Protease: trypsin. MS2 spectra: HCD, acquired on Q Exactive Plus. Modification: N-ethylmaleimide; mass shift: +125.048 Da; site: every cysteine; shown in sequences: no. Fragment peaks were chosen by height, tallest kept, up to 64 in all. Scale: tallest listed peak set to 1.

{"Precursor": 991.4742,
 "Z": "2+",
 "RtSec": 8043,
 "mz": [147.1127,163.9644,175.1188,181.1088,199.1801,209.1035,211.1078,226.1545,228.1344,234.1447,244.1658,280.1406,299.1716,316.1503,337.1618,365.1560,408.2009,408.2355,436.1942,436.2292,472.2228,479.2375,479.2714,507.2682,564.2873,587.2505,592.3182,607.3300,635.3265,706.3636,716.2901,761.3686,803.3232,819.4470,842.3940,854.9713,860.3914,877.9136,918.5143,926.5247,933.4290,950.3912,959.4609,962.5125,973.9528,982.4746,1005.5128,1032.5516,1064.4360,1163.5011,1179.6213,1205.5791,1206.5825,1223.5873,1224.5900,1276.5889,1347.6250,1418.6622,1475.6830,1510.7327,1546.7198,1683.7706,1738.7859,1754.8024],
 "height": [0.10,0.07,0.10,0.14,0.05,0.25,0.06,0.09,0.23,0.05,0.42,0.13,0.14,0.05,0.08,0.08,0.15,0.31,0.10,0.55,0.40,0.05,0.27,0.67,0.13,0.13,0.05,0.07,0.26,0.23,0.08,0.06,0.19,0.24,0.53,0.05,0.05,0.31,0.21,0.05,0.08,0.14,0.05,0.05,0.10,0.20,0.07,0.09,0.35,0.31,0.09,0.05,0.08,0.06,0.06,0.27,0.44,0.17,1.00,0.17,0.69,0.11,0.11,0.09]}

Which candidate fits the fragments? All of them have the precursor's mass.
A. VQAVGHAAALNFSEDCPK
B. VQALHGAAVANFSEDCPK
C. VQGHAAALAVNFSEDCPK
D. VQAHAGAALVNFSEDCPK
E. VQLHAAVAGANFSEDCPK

The answer is VQAHAGAALVNFSEDCPK, option D. b and y ions matched in the spectrum: 20 for A, 19 for B, 22 for C, 31 for D and 16 for E.

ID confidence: firm
Fragment ions: {"147.1127": "y1", "181.1088": "int(AH-28)", "209.1035": "int(AH)", "211.1078": "b2-17", "226.1545": "y2-18", "228.1344": "b2", "244.1658": "y2", "280.1406": "int(AHA)", "299.1716": "b3", "337.1618": "int(QAH)", "408.2009": "int(QAHA)", "408.2355": "a4", "436.2292": "b4", "472.2228": "y3", "479.2714": "a5", "507.2682": "b5", "564.2873": "b6", "587.2505": "y4", "607.3300": "a7", "635.3265": "b7", "706.3636": "b8", "716.2901": "y5", "803.3232": "y6", "819.4470": "b9", "842.3940": "y15^2", "877.9136": "y16^2", "918.5143": "b10", "933.4290": "y17-17^2", "950.3912": "y7", "982.4746": "precursor-18^2", "1032.5516": "b11", "1064.4360": "y8", "1163.5011": "y9", "1179.6213": "b12", "1276.5889": "y10", "1347.6250": "y11", "1418.6622": "y12", "1475.6830": "y13", "1510.7327": "b15", "1546.7198": "y14", "1683.7706": "y15", "1738.7859": "b16", "1754.8024": "y16"}